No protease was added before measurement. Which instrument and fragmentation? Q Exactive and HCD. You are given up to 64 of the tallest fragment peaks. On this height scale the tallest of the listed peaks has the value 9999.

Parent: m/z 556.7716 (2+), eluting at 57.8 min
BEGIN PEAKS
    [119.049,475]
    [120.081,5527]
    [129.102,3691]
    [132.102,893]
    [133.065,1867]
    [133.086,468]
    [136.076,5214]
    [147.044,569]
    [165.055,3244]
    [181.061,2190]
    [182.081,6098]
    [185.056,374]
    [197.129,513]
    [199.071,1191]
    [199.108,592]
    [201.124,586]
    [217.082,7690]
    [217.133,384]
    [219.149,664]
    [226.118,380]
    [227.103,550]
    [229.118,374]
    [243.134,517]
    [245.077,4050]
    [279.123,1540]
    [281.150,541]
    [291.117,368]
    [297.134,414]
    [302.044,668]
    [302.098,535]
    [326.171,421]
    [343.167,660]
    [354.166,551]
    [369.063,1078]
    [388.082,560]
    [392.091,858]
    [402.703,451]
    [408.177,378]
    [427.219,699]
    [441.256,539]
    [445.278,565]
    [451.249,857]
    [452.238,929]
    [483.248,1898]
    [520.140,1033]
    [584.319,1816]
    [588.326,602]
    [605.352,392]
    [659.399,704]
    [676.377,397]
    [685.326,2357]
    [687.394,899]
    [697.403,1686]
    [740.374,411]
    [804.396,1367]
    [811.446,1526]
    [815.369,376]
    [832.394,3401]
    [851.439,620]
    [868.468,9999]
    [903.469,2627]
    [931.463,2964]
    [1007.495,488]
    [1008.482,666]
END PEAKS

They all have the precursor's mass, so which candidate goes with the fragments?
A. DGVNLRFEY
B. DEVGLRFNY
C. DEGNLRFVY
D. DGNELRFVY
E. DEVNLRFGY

C; DEGNLRFVY. Counting the matched b and y ions gives 2 for A, 4 for B, 12 for C, 8 for D and 4 for E.

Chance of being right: 99%
Peak annotations:
120.081	immonium F
136.076	immonium Y
182.081	y(1)
217.082	a(2)
245.077	b(2)
281.150	y(2)
302.098	b(3)
343.167	b(6)(2+)
441.256	int(GNLR)
584.319	y(4)
685.326	b(6)
697.403	y(5)
804.396	a(7)
811.446	y(6)
815.369	b(7)-NH3
832.394	b(7)
851.439	y(7)-NH3
868.468	y(7)
903.469	a(8)
931.463	b(8)